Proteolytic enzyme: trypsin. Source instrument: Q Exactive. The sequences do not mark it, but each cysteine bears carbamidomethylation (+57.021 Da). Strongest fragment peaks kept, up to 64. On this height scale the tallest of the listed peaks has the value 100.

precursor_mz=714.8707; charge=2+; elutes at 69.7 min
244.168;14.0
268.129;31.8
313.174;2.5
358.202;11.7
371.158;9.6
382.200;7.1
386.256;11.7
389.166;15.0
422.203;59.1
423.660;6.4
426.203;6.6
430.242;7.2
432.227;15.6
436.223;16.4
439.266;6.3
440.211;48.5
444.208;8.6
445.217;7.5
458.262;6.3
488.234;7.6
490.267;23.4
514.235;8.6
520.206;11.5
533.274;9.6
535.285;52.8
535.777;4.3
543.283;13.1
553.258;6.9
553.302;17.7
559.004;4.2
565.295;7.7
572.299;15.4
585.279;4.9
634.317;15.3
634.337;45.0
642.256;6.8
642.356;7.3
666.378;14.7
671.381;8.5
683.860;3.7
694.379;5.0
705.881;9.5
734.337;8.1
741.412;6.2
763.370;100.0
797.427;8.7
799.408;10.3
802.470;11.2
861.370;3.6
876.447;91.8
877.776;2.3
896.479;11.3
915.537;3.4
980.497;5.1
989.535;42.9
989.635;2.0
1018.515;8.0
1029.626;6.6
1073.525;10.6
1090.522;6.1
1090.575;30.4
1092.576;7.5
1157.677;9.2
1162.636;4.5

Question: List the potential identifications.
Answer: [Gln->pyro-Glu]-QGVATLLETTGMPK
Conf.: secure, 99%

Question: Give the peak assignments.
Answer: 763.370 (y7); 876.447 (y8); 422.203 (b5-H2O); 535.285 (b6-H2O); 440.211 (b5); 989.535 (y9); 268.129 (b3); 1090.575 (y10); 553.302 (b6); 432.227 (y4); 572.299 (y11-H2O++); 634.317 (y6); 389.166 (internal ETTG); 666.378 (b7); 244.168 (y2); 896.479 (b9); 533.274 (y5); 705.881 (precursor-H2O++); 980.497 (b10-NH3)

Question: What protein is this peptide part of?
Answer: Uncharacterized protein (CHLRE_10g420700v5, A8ICT4), residues 57 to 70.